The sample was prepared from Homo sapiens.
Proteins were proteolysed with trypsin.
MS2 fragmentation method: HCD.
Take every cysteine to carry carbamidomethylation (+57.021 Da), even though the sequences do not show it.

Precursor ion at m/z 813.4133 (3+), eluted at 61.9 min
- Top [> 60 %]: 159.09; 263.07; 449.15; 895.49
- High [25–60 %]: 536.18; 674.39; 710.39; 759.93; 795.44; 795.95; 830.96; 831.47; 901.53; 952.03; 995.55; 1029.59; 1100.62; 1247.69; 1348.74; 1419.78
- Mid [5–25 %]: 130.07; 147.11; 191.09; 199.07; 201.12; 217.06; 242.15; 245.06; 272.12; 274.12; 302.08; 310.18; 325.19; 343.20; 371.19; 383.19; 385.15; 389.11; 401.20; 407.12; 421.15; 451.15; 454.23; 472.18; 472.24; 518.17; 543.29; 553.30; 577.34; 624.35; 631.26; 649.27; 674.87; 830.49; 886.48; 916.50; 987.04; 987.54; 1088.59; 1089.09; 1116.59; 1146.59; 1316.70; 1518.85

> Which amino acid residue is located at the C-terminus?
Lysine, i.e. K.

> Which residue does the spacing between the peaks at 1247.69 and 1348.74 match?
A difference of 101.05 is observed; it matches threonine (T), residue mass 101.05.

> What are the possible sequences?
M(ox)DWSIEAAVATFAQARPPGIYK
Probability: 99%
Not ruled out: none

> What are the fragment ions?
b3 (449.15); b2 (263.07); y17++ (895.49); imm W (159.09); y6 (674.39); y19++ (995.55); y16++ M+1 (831.47); y13 (1419.78); y10 (1100.62); y16++ (830.96); y12 (1348.74); y15++ M+1 (795.95); y18++ (952.03); y15++ (795.44); y14++ (759.93); y8 (901.53); y11 (1247.69); b4 (536.18); y13++ (710.39); y9 (1029.59); b4-H2O (518.17); y20++ M+1 (1089.09); y2 (310.18); y7 (830.49); b3-CH4SO (385.15); y12++ (674.87); y20++ (1088.59); y14 (1518.85); b2-CH4SO (199.07); int(EAA) (272.12); a3 (421.15); y11++ (624.35); b2-H2O (245.06); y17-H2O++ (886.48); b5-H2O (631.26); y1 (147.11); int(EAAV) (371.19); int(SIEA) (401.20); int(AAV) (242.15); int(AVAT) (343.20); b4-CH4SO (472.18); b5 (649.27); y5 (577.34); int(WS) (274.12); int(SI) (201.12)

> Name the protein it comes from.
mRNA-capping enzyme (RNGTT, O60942), residues 145 to 166.